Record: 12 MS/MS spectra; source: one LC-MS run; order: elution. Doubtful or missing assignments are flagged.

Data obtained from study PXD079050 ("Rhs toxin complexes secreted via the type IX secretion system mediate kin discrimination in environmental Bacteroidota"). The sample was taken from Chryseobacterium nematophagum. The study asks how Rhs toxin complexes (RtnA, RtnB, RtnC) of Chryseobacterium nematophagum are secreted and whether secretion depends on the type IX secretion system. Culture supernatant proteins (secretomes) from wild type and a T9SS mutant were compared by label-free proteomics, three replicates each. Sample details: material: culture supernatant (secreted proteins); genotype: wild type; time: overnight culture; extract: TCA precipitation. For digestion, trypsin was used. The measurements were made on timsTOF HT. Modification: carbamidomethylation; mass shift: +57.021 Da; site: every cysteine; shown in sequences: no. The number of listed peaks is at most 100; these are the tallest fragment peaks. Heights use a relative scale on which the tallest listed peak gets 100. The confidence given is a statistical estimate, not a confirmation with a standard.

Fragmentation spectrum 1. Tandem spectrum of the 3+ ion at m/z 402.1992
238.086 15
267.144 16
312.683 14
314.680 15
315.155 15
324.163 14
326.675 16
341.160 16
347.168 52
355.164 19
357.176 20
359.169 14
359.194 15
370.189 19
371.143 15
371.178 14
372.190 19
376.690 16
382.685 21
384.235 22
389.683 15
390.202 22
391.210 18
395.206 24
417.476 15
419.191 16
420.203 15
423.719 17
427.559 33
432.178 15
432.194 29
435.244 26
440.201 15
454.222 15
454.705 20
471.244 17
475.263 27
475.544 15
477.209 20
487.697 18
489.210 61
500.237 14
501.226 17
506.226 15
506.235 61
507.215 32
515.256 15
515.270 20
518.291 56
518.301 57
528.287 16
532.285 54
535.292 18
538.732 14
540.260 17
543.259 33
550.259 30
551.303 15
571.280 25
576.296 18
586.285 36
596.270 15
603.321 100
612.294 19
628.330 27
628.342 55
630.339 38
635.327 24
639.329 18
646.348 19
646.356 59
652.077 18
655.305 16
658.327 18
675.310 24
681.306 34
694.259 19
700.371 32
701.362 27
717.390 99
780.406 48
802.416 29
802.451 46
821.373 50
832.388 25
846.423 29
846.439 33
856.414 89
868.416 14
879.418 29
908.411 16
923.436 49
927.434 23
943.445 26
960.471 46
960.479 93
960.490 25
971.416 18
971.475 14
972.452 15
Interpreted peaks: 390.202 = y3 +ENK, 518.291 = y4 +K, 646.348 = y5 +Q, 717.390 = y6 +A, 359.194 = y6++, 846.439 = y7 +E, 423.719 = y7++, 960.471 = y8 +N, 359.169 = b3 +MIN, 372.190 = y3-H2O, 628.342 = y5-H2O, 314.680 = y5-H2O++, 700.371 = y6-NH3, 943.445 = y8-NH3, 528.287 = y9-H2O++, 341.160 = b3-H2O, 927.434 = b8-NH3
Putative peptide: MINEAQKENK
ID confidence: good, 90%
Formula: C49H85N15O18S; Species: Chryseobacterium nematophagum

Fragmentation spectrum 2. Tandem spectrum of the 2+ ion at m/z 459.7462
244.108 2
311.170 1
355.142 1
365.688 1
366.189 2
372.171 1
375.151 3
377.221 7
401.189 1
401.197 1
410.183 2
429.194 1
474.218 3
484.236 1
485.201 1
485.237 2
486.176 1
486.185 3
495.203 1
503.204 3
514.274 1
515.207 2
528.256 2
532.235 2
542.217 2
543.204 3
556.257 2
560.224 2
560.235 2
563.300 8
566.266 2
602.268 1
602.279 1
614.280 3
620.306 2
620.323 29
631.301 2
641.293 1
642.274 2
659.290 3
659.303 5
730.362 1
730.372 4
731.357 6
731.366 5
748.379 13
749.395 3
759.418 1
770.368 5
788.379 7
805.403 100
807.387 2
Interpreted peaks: 377.221 = y3 +MVK, 563.300 = y4 +W, 620.323 = y5 +G, 748.379 = y6 +Q, 805.403 = y7 +G, 731.357 = y6-NH3, 788.379 = y7-NH3, 244.108 = internal GW, 375.151 = internal GWM, 474.218 = internal GWMV, 503.204 = internal QGWM
Putative peptide: IGQGWMVK
ID confidence: firm, 99%
Formula: C42H67N11O10S

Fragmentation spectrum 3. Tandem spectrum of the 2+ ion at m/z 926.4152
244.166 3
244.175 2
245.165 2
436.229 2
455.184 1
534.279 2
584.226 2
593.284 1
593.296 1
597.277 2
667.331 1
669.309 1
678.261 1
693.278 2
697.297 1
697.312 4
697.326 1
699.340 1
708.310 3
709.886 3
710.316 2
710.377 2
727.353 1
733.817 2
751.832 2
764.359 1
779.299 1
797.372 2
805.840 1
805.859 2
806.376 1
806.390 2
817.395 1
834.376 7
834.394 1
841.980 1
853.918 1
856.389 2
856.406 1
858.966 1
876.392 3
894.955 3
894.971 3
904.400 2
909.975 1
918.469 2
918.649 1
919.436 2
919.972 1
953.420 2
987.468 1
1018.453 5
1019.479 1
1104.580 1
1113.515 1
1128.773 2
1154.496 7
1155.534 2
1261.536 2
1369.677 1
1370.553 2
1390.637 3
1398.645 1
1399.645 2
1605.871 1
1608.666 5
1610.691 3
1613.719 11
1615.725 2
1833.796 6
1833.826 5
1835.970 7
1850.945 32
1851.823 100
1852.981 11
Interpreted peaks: 244.166 = y2 +PK, 593.296 = y5 +YAD, 708.310 = y6 +D, 1018.453 = y8 +YF, 1613.719 = y13, 455.184 = b4, 584.226 = b5 +E, 697.312 = b6 +I, 834.376 = b7 +H, 1608.666 = b13, 806.376 = a7, 1851.823 = precursor
Putative peptide: THSEEIHYFDYADPK
ID confidence: good, 90%
Formula: C84H114N20O28

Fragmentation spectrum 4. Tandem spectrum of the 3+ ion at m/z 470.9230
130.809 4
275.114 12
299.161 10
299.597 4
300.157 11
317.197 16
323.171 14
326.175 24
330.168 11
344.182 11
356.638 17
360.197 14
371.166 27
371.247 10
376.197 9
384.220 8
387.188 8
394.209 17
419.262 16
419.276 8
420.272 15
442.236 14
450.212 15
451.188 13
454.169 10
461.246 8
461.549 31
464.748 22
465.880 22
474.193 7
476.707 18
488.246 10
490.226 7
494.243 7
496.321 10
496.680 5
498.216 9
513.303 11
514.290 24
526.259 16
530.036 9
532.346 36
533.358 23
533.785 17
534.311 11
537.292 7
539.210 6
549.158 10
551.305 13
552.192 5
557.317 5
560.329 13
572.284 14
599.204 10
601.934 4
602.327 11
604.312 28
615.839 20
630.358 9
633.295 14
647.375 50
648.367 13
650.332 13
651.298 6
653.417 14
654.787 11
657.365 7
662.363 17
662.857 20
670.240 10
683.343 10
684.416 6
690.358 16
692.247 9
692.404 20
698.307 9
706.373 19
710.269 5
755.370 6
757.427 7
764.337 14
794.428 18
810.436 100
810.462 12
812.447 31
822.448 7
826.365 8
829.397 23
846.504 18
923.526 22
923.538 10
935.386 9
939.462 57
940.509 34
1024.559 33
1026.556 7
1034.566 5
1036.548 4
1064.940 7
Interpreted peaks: 419.262 = y4, 532.346 = y5 +I, 647.375 = y6 +D, 810.436 = y7 +Y, 923.526 = y8 +I, 662.363 = y12++, 387.188 = b4, 560.329 = y10-H2O++, 300.157 = internal GEI, 344.182 = internal EIT
Putative peptide: SGEITIYDISGKK
ID confidence: firm, 99%
Formula: C62H103N15O22; Species: Chryseobacterium nematophagum

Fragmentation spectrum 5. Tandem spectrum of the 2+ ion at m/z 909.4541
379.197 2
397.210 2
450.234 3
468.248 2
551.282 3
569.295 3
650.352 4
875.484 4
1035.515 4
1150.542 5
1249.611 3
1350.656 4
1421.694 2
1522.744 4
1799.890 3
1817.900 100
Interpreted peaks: 875.484 = y8, 1035.515 = y9 +C, 1150.542 = y10 +D, 1249.611 = y11 +V, 1350.656 = y12 +T, 1421.694 = y13 +A, 1522.744 = y14 +T, 397.210 = b4, 468.248 = b5 +A, 569.295 = b6 +T, 379.197 = b4-H2O, 450.234 = b5-H2O, 551.282 = b6-H2O, 650.352 = b7-H2O, 1817.900 = precursor
Putative peptide: (-17.03)-QAITATVDCPSSDITKK
ID confidence: good, 90%
Formula: C76H128N20O29S

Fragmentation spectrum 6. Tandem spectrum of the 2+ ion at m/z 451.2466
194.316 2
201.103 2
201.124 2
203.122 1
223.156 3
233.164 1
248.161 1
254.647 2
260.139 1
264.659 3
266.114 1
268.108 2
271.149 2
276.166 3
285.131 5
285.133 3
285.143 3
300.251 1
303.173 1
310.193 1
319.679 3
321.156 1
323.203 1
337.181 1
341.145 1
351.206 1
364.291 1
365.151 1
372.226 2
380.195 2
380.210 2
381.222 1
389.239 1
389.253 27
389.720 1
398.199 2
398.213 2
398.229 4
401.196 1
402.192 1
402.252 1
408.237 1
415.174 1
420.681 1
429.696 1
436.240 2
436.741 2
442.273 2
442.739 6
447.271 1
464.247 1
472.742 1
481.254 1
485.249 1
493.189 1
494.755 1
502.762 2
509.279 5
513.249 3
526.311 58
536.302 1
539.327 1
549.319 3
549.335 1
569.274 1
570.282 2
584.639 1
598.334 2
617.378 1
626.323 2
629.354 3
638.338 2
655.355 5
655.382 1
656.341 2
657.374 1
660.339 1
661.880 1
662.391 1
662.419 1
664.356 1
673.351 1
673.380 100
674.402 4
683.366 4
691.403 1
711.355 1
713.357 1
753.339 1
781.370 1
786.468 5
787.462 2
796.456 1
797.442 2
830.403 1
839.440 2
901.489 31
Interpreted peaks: 276.166 = y2 +TR, 389.253 = y3 +L, 526.311 = y4 +H, 673.380 = y5 +F, 786.468 = y6 +I, 513.249 = b4, 626.323 = b5 +L, 372.226 = y3-NH3, 509.279 = y4-NH3, 656.341 = y5-NH3, 201.124 = a2, 485.249 = a4, 598.334 = a5, 442.739 = precursor-NH3++, 901.489 = precursor, 285.133 = internal FH
Putative peptide: DIFHLTR
ID confidence: firm, 99%
Formula: C41H64N12O11; Species: Chryseobacterium nematophagum

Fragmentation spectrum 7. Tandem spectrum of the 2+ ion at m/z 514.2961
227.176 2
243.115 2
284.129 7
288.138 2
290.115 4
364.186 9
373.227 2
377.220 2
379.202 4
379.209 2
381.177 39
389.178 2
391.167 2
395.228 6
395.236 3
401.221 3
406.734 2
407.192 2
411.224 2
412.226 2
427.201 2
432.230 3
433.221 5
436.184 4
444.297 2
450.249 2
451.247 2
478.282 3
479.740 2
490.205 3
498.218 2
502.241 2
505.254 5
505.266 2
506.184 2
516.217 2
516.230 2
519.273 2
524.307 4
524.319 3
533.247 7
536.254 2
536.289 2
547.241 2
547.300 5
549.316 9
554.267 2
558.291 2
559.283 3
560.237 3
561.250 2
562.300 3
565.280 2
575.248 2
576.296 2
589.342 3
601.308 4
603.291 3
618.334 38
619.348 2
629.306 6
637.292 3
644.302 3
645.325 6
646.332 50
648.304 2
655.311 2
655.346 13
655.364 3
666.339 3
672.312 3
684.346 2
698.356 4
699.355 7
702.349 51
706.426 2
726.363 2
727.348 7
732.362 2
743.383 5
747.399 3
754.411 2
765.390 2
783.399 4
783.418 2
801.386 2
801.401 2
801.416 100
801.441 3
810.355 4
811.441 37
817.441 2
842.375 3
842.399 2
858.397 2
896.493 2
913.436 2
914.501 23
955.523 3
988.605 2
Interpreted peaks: 395.228 = y3 +FTK, 558.291 = y4 +Y, 645.325 = y5 +S, 702.349 = y6 +G, 801.416 = y7 +V, 914.501 = y8 +L, 227.176 = b2 +IL, 377.220 = y3-H2O, 783.399 = y7-H2O, 896.493 = y8-H2O, 407.192 = internal VGSY
Putative peptide: ILVGSYFTK
ID confidence: firm, 99%
Formula: C50H78N10O13
Looks chimeric with: DVGVMIYTK [z=2] - 411.224 = y3, 524.307 = y4, 655.346 = y5, 811.441 = y7

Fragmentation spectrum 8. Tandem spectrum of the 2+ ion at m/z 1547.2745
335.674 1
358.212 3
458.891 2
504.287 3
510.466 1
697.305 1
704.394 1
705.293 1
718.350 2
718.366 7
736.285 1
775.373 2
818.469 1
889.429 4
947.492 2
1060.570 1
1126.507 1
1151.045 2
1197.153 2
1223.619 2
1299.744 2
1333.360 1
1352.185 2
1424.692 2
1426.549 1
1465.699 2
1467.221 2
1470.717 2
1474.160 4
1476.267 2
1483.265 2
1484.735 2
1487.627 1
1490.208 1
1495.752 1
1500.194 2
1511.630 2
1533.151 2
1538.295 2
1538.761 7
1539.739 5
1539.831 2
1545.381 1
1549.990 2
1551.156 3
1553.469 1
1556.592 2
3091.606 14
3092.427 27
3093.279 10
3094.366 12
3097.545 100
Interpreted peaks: 704.394 = y6, 1060.570 = y9 +NEL, 1223.619 = y10 +Y, 1424.692 = y12 +NS, 718.366 = b6, 775.373 = b7 +G, 889.429 = b8 +N, 1470.717 = b13, 358.212 = y3-H2O, 1465.699 = b26-NH3++, 1538.761 = precursor-NH3++
Putative peptide: HTHKVDGNPEEILAQNSYNELSQLQTK
ID confidence: good, 90%
Formula: C132H209N39O47; Species: Chryseobacterium nematophagum

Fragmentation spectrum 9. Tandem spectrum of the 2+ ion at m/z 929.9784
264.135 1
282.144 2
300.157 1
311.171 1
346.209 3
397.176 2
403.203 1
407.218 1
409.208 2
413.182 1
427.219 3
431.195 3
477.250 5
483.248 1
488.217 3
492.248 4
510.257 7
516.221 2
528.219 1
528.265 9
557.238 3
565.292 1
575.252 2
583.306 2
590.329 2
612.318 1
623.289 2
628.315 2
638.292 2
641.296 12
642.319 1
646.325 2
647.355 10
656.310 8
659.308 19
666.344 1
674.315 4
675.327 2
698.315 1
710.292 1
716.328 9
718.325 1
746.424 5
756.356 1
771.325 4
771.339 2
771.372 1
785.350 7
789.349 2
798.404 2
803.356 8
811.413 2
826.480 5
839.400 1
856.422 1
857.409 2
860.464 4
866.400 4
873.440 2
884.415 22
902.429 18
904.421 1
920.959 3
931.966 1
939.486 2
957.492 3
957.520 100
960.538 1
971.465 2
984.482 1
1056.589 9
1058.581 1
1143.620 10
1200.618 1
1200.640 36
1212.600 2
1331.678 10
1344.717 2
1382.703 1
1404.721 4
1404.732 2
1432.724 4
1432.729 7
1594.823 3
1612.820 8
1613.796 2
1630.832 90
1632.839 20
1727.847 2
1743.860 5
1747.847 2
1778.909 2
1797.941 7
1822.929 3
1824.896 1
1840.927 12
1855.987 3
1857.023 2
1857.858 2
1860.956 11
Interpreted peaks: 346.209 = y3 +AQK, 477.250 = y4 +M, 590.329 = y5 +L, 647.355 = y6 +G, 746.424 = y7 +V, 860.464 = y8 +N, 957.520 = y9 +P, 1056.589 = y10 +V, 1143.620 = y11 +S, 1200.640 = y12 +G, 1331.678 = y13 +M, 666.344 = y13++, 1432.729 = y14 +T, 1630.832 = y16 +PT, 873.440 = y17++ +D, 427.219 = b4, 528.265 = b5 +T, 659.308 = b6 +M, 716.328 = b7 +G, 803.356 = b8 +S, 902.429 = b9 +V, 1212.600 = b12 +PNV, 1382.703 = b14 +GL, 1612.820 = y16-H2O, 1613.796 = y16-NH3, 1727.847 = y17-H2O, 409.208 = b4-H2O, 510.257 = b5-H2O, 641.296 = b6-H2O, 698.315 = b7-H2O, 785.350 = b8-H2O, 884.415 = b9-H2O, 282.144 = internal PTT-H2O, 300.157 = internal PTT, 311.171 = internal VPN, 431.195 = internal PTTM, 488.217 = internal PTTMG, 575.252 = internal PTTMGS, 612.318 = internal PNVGLM
Putative peptide: LDPTTMGSVPNVGLMAQK
ID confidence: firm, 99%
Formula: C79H135N21O26S2

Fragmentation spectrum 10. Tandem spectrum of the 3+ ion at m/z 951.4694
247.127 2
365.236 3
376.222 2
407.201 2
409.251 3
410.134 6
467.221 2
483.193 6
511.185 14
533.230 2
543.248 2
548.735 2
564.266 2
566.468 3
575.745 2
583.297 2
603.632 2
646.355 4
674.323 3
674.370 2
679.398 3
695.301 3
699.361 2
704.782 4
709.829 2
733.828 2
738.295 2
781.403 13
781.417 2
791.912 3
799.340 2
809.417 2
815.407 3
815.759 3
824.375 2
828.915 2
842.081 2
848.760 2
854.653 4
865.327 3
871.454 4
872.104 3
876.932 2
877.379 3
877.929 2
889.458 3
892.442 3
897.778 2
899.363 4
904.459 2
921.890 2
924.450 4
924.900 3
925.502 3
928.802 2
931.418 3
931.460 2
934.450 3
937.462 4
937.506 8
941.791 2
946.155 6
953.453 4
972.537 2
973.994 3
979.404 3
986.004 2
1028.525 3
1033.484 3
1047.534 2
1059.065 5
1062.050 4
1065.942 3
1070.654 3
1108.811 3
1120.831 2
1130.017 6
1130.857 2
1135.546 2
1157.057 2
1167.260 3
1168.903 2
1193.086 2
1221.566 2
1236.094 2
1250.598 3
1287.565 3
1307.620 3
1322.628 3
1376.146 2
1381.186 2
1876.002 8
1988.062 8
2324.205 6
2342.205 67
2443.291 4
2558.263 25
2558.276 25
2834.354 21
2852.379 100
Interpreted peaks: 365.236 = y6++, 1070.654 = y9 +LLD, 937.506 = y17++, 1988.062 = y18 +N, 1059.065 = y19++ +E, 2342.205 = y21 +PQ, 2443.291 = y22 +T, 2558.276 = y23 +D, 410.134 = b3 +YMD, 511.185 = b4 +T, 865.327 = b7 +PQE, 986.004 = y18-NH3++, 2324.205 = y21-H2O, 483.193 = a4, 2852.379 = precursor, 695.301 = internal PQENPE
Putative peptide: YMDTPQENPEGYATANLLDKVQNLK
ID confidence: good, 90%
Formula: C124H194N32O43S; Species: Chryseobacterium nematophagum

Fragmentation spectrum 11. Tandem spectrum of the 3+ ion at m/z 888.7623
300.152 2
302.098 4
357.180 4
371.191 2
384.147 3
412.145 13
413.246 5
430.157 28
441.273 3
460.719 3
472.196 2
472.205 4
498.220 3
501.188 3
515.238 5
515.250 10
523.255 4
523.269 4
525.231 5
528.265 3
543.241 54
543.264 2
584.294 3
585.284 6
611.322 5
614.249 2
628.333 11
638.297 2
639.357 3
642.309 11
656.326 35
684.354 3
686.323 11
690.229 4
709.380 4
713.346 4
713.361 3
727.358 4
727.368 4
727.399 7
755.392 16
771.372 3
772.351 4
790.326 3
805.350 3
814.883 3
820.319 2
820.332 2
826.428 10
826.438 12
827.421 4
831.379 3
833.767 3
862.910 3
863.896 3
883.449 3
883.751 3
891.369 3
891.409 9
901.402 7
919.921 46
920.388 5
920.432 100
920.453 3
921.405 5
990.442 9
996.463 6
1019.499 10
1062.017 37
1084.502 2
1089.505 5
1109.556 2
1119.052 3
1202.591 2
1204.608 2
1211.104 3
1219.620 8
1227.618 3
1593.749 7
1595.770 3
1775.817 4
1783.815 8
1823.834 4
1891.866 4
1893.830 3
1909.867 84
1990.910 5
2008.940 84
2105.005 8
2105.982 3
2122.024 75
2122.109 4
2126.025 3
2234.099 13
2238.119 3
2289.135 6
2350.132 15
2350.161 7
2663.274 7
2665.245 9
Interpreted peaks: 523.269 = y4, 686.323 = y5 +Y, 920.432 = y7 +PH, 460.719 = y7++, 1019.499 = y8 +V, 1219.620 = y10 +SL, 1593.749 = y13 +ENM, 891.409 = y15++ +GM, 919.921 = y16++ +G, 1909.867 = y17 +A, 2008.940 = y18 +V, 2122.024 = y19 +I, 2350.132 = y21 +DI, 430.157 = b5, 543.241 = b6 +I, 656.326 = b7 +I, 755.392 = b8 +V, 826.428 = b9 +A, 883.449 = b10 +G, 1202.591 = y10-NH3, 1891.866 = y17-H2O, 1990.910 = y18-H2O, 996.463 = y18-NH3++, 2105.005 = y19-NH3, 1109.556 = y20-NH3++, 412.145 = b5-H2O, 525.231 = b6-H2O, 515.250 = a6, 628.333 = a7, 727.399 = a8, 302.098 = internal DAD, 441.273 = internal DIIV
Putative peptide: AGDADIIVAGGMENMSLVPHYYNAR
ID confidence: firm, 99%
Formula: C115H178N32O37S2

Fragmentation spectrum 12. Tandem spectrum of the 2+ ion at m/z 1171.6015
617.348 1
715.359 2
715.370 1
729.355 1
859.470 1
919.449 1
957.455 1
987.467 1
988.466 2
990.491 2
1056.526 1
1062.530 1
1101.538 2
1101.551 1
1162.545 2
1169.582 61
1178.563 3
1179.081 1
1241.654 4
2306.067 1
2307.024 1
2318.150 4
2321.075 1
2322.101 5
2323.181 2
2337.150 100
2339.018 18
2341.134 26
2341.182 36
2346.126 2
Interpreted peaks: 617.348 = y5, 859.470 = y7 +EI, 1241.654 = y11, 715.359 = b7, 988.466 = b10 +SAD, 1101.538 = b11 +I
Putative peptide: ATSVEQVSADIPEGVEIITMPR
ID confidence: tentative, 60%